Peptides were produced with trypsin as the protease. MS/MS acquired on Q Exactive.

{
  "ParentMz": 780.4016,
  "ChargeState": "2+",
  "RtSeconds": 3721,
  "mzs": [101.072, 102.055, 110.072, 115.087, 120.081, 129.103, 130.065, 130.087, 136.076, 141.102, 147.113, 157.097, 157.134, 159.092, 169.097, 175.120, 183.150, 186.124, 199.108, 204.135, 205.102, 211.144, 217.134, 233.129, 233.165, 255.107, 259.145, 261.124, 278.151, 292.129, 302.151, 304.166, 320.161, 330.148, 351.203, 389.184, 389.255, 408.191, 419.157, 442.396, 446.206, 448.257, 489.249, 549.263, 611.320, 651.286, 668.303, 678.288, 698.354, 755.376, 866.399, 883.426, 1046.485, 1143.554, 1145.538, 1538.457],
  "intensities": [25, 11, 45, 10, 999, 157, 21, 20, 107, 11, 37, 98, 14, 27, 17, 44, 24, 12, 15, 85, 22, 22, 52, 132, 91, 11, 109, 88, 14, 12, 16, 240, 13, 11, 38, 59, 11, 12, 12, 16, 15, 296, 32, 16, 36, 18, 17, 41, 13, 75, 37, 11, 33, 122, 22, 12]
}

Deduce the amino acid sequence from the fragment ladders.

The 2+ precursor ion, m/z 780.4016, has neutral mass 1558.789 Da.

y series, C-terminal residue first, counted from water plus a proton (19.018):
y1 147.113: +128.095 = K
y2 204.135: +57.022 = G
y3 351.203: +147.068 = F
y4 448.257: +97.054 = P
y5 611.320: +163.063 = Y
y6 698.354: +87.034 = S
y7 755.376: +57.022 = G
y8 883.426: +128.050 = Q
y9 1046.485: +163.059 = Y
y10 1143.554: +97.069 = P
Between the last y ion and the whole peptide (MH+): 416.24 = an unresolved gap

For the b series, read from the N-terminus and start from a proton (1.007):
b? 157.097: +156.090 = a gap that may be R, or G + V (this step gives no order)
b? 304.166: +147.069 = F

Given the precursor mass, the b ion at 304.166 and the y ion at 1143.554 break bonds that are 113.08 apart: L/I

Partial sequence: <gap 156.090>FLPYQGSYPFGK. Any L could be I.

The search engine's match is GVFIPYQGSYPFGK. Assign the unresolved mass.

The gap of 156.090 is GV, calculated 156.090.
Total: 1558.782 Da calculated, 1558.789 Da from the precursor.

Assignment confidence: 0.99
Annotated peaks: 120.08 -> immonium F, 448.26 -> y4, 304.17 -> b3, 129.10 -> a2, 233.13 -> PY-CO internal, 1143.55 -> y10, 136.08 -> immonium Y, 157.10 -> b2, 261.12 -> PY internal, 204.14 -> y2, 755.38 -> y7, 389.18 -> PYQ internal, 351.20 -> y3, 866.40 -> y8-NH3, 147.11 -> y1, 611.32 -> y5, 1046.49 -> y9, 101.07 -> immonium Q, 183.15 -> IP-CO internal, 211.14 -> IP internal, 130.09 -> y1-NH3, 302.15 -> PFG internal, 446.21 -> PYQG internal, 698.35 -> y6, 186.12 -> y2-H2O, 292.13 -> YQ internal, 408.19 -> YPF internal, 883.43 -> y8